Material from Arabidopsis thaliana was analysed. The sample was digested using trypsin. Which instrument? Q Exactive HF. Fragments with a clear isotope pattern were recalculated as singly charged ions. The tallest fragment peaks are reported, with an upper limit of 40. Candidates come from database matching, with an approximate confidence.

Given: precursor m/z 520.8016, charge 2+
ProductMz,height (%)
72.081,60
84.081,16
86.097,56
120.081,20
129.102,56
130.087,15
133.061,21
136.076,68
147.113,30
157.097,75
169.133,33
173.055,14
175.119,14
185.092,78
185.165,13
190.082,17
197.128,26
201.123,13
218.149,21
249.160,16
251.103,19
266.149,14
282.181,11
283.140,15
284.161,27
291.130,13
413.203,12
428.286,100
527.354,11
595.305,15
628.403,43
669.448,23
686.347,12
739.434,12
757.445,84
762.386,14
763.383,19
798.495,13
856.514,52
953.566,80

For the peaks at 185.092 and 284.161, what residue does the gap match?
Delta = 99.069; match: valine (V) (residue mass 99.068).

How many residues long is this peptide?
Peptide length = 10 residues.

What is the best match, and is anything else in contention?
SPVETVPLAK
Confidence in the match: confident, 99%

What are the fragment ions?
72.081 [imm(V)] | 84.081 [imm(K-NH3)] | 86.097 [imm(L/I)] | 129.102 [y1-H2O] | 130.087 [y1-NH3] | 147.113 [y1] | 157.097 [a2] | 169.133 [internal PV-CO] | 185.092 [b2] | 197.128 [internal PV] | 201.123 [y2-NH3] | 218.149 [y2] | 266.149 [b3-H2O] | 282.181 [internal PLA] | 284.161 [b3] | 413.203 [b4] | 428.286 [y4] | 527.354 [y5] | 595.305 [b6-H2O] | 628.403 [y6] | 739.434 [y7-H2O] | 757.445 [y7] | 856.514 [y8] | 953.566 [y9]

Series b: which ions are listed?
b2, b3 and b4.